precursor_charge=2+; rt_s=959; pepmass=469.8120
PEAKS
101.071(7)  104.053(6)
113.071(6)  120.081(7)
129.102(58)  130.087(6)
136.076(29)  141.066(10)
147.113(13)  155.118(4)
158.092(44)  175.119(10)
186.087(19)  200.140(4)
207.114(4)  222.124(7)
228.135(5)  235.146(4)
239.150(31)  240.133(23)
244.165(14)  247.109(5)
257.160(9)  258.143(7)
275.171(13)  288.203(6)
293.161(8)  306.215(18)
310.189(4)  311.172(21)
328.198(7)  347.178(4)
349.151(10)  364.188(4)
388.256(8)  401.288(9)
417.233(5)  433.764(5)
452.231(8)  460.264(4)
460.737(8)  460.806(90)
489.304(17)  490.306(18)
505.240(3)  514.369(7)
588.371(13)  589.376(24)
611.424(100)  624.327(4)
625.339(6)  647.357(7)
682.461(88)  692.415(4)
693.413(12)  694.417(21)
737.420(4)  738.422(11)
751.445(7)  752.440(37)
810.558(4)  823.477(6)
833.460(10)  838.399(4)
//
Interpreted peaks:
  175.119 y_1
  288.203 y_2
  401.288 y_3
  514.369 y_4
  611.424 y_5
  306.215 y_5²⁺
  682.461 y_6
  810.558 y_7
  257.160 b_2
  328.198 b_3
  158.092 y_1-NH3
  239.150 b_2-H2O
  240.133 b_2-NH3
  310.189 b_3-H2O
  311.172 b_3-NH3
  101.071 a_1
  460.806 prec-H2O²⁺
  200.140 KA internal
Best hit: QKAPLIIR
Chance of being right: 0.99
Close rivals: none close
Modifications: none | Molecular formula: C43H79N13O10 | Calculated monoisotopic mass: 937.6073 Da | Error: +2.3 ppm | Explained intensity: 50% | Backbone bonds with an ion: 7 of 7 | Taxon: Cellulophaga lytica | Observed mass: 937.609 Da | Stretches of unproven order: none
Likely interfering peptide: NAYVTIQK/2 at m/z 468.76, with y_1 147.113, b_2 186.087, y_2 275.171, b_3 349.151, y_3 388.256, y_4 489.304, y_5 588.371

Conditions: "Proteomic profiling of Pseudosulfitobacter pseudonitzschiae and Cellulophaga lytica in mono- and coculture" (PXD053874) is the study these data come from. Species listed for the study: Cellulophaga lytica and Pseudosulfitobacter pseudonitzschiae. Sample conditions: material: cells from agar colonies; medium: RMAR agar (1.2% agar). The proteins had been digested by trypsin. Acquisition details: instrument Orbitrap Exploris 480, fragmentation HCD.